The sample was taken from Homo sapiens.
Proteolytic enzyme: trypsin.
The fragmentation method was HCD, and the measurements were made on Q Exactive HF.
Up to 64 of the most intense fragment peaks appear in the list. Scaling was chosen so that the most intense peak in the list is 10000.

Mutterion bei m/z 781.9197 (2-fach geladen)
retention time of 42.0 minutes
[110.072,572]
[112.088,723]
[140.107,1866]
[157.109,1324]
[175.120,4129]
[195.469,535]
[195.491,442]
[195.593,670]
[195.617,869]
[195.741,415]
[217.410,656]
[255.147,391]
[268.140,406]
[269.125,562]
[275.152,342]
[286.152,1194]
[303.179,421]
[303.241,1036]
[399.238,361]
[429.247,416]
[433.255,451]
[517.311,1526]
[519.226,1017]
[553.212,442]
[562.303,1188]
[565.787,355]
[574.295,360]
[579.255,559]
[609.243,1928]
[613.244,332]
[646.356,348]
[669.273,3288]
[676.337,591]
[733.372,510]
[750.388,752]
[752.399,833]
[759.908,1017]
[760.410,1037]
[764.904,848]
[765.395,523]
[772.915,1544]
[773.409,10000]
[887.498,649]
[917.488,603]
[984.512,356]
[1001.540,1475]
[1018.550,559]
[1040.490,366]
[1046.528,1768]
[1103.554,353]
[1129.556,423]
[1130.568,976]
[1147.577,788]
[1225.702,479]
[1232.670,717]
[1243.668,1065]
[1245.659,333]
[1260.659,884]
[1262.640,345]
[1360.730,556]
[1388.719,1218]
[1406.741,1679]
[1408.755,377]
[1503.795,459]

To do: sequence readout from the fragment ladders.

With m/z 781.9197 and charge 2+, the precursor has a neutral mass of 1561.825 Da.

y ladder, starting at 19.018 for water plus a proton, read from the C-terminus:
y1 175.120: +156.102 = R
y2 303.179: +128.059 = Q
y4 517.311: +214.132 = a gap that may be L/I + T (this step gives no order)
y5 646.356: +129.045 = E
y7 887.498: +241.142 = a gap that may be L/I + Q (this step gives no order)
y8 1001.540: +114.042 = N
y9 1130.568: +129.028 = E
y10 1243.668: +113.100 = L/I
y11 1406.741: +163.073 = Y
Step from the final y ion to the whole peptide (MH+): 156.09 = R

b series, read from the N-terminus, beginning at a proton (1.007):
b(n) 433.255: +432.248 = residues left unassigned
b(n) 562.303: +129.048 = E
b(n) 676.337: +114.034 = N
b(n) 733.372: +57.035 = G
b(n) 917.488: +184.116 = a gap that may be A + L/I (this step gives no order)
b(n) 1046.528: +129.040 = E
b(n) 1147.577: +101.049 = T
b(n) 1260.659: +113.082 = L/I
b(n) 1388.719: +128.060 = Q
The whole peptide (MH+ - H2O) lies 156.10 above the last b ion, matching R

From these steps alone: RYLENG<gap 184.116>ETLQR. I and L are not distinguished.

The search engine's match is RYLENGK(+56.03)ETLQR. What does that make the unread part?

184.116 = K(+56.03) (calculated 184.121)
Whole peptide: calculated 1561.821 Da, measured 1561.825.

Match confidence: good, 90%
Fragment assignments: imm(R-NH3) 112.088 | y1-H2O 157.109 | y1 175.120 | y2-NH3 286.152 | y2 303.179 | y3-NH3 399.238 | b3 433.255 | y4 517.311 | b4 562.303 | y9^2 565.787 | b9^2 574.295 | y5 646.356 | b5 676.337 | b6 733.372 | p-H2O^2 772.915 | p-NH3^2 773.409 | y7 887.498 | b7 917.488 | y8-NH3 984.512 | y8 1001.540 | b8 1046.528 | b9-H2O 1129.556 | y9 1130.568 | b9 1147.577 | a10 1232.670 | y10 1243.668 | b10 1260.659 | a11 1360.730 | b11 1388.719 | y11 1406.741